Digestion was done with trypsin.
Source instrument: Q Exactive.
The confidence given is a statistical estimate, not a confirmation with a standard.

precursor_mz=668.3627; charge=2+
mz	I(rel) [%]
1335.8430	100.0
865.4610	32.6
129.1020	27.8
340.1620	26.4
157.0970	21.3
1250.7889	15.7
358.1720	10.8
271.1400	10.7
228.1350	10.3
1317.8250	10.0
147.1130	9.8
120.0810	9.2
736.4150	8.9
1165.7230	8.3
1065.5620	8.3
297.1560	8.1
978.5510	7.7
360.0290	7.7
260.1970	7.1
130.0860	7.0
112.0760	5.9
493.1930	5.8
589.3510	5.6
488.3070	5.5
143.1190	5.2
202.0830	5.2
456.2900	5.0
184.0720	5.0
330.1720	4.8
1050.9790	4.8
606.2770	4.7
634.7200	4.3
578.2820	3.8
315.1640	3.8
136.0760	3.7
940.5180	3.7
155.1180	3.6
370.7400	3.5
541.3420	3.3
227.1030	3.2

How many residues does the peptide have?
11 residues.

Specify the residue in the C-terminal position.
K = lysine.

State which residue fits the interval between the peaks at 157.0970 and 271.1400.
Gap: 114.0430 | Match: asparagine (N) | Residue mass: 114.0429

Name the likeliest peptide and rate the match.
[+43.0058]-LNSIEFTDIIK
Confidence in the match: good
Other candidates: none in contention

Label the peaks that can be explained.
147.1130 [y(1)] | 260.1970 [y(2)] | 488.3070 [y(4)] | 589.3510 [y(5)] | 865.4610 [y(7)] | 978.5510 [y(8)] | 157.0970 [b(1)] | 271.1400 [b(2)] | 358.1720 [b(3)] | 130.0860 [y(1)-NH3] | 340.1620 [b(3)-H2O] | 129.1020 [a(1)] | 184.0720 [NS-H2O internal] | 202.0830 [NS internal] | 297.1560 [NSI-H2O internal] | 315.1640 [NSI internal] | 493.1930 [EFTD internal] | 120.0810 [imm F]

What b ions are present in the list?
b1, b2 and b3.

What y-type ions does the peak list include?
y1, y2, y4, y5, y7 and y8.

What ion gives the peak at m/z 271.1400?
It is b(2) at m/z 271.1400: the first 2 residues (LN), charge 1+.